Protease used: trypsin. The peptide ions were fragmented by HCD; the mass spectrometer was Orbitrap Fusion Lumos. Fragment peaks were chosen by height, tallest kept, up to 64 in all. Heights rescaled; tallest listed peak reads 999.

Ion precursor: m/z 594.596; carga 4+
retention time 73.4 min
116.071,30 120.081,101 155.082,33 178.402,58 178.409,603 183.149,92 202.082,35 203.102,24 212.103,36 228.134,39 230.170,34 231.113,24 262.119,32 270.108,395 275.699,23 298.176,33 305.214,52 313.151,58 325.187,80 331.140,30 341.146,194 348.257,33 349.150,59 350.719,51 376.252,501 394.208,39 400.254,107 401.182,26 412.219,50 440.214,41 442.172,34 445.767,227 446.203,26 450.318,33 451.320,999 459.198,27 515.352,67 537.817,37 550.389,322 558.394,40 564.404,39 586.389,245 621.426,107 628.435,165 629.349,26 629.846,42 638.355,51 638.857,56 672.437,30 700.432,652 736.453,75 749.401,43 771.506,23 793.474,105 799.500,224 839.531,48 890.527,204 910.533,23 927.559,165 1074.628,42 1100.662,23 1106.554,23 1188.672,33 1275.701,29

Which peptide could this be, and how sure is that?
{"[+304.2071]-APLNVQFNSPLPGDAVK[+304.2071]": "high, 99%"}

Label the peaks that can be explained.
451.320 (y1), 700.432 (b4), 376.252 (b1), 270.108 (int(PGD)), 550.389 (y2), 586.389 (b3), 445.767 (y6^2), 799.500 (b5), 890.527 (y6), 341.146 (int(PGDA)), 927.559 (b6), 621.426 (y3), 793.474 (y5), 120.081 (imm F), 325.187 (int(PLN)), 736.453 (y4), 349.150 (int(FNS)), 305.214 (tag ion), 412.219 (int(NSPL)), 1074.628 (b7), 440.214 (int(PGDAV)), 558.394 (a3), 228.134 (int(LN)), 202.082 (int(NS)), 1188.672 (b8), 348.257 (a1), 155.082 (int(PG)), 298.176 (int(SPL)), 262.119 (int(FN)), 672.437 (a4), 331.140 (int(FNS-H2O)), 1275.701 (b9), 446.203 (int(FNSP)), 275.699 (y2^2), 771.506 (a5), 910.533 (b6-NH3), 1100.662 (y8)

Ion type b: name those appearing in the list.
b1, b3, b4, b5, b6, b7, b8 and b9.